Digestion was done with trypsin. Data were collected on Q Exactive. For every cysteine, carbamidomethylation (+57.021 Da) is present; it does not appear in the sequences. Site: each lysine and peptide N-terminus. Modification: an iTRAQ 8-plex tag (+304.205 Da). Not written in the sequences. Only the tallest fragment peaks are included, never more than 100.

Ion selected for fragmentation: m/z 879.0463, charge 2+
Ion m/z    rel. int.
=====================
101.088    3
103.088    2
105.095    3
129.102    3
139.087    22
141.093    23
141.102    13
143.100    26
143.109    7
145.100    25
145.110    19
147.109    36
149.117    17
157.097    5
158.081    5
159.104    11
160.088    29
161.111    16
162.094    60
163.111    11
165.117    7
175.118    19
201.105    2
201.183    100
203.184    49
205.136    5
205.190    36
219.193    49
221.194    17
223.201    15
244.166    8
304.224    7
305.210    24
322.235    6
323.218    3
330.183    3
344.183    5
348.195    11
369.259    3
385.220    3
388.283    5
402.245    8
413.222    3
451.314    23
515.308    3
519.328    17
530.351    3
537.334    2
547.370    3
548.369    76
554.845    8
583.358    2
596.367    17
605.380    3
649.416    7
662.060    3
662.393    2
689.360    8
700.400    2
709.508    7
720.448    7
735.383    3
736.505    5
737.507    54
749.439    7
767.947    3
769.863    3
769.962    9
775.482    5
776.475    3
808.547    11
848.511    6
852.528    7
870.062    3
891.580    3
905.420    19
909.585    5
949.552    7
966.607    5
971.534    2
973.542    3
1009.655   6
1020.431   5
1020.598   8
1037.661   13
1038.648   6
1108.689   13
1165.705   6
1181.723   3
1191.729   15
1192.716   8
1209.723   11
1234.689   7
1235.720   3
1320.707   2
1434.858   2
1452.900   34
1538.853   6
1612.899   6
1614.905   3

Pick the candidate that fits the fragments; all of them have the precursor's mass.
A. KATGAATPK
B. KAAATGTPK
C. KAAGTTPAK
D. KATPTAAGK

A: KATGAATPK.

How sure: high
Peak annotations: 305.210: intact tag, 451.314: y(1), 519.328: b(5)^2+, 548.369: y(2), 554.845: b(6)^2+, 596.367: b(7)-H2O^2+, 605.380: b(7)^2+, 649.416: y(3), 709.508: a(1), 720.448: y(4), 737.507: b(1), 808.547: b(2), 848.511: y(6), 870.062: prec-H2O^2+, 891.580: b(3)-H2O, 909.585: b(3), 949.552: y(7), 966.607: b(4), 1009.655: a(5), 1020.598: y(8), 1037.661: b(5), 1108.689: b(6), 1191.729: b(7)-H2O, 1192.716: b(7)-NH3, 1209.723: b(7)